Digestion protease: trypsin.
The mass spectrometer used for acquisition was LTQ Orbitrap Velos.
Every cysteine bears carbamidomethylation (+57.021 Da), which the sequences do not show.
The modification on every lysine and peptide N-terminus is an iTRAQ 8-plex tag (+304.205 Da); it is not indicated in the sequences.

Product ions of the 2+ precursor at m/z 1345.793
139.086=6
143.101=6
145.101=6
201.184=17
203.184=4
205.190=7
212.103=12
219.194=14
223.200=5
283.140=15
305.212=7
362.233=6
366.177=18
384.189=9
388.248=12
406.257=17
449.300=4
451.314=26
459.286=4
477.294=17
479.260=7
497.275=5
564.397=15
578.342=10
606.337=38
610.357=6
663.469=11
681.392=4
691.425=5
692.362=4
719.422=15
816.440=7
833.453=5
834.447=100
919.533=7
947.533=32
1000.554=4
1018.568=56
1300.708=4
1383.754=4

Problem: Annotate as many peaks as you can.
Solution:
int(PN): 212.103
int(APN): 283.140
whole tag: 305.212
int(PNAT): 384.189
b1: 406.257
a2: 449.300
y1: 451.314
b2-H2O: 459.286
b2: 477.294
y2: 564.397
a3: 578.342
b3: 606.337
int(PNATLL): 610.357
y3: 663.469
a4: 691.425
b4: 719.422
b5-H2O: 816.440
b5: 834.447
a6: 919.533
b6: 947.533
b7-H2O: 1000.554
b7: 1018.568
b10: 1300.708
b11-H2O: 1383.754

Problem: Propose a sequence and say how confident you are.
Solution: TAELDIAPNATLLAETVVLK
Confidence: almost certain, 99%

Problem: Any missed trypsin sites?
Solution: No missed sites.

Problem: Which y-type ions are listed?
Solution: y1, y2 and y3.

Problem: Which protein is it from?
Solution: UTP--glucose-1-phosphate uridylyltransferase (PTTT1_LOCUS33050, A0A8J9X472), residues 45 to 64.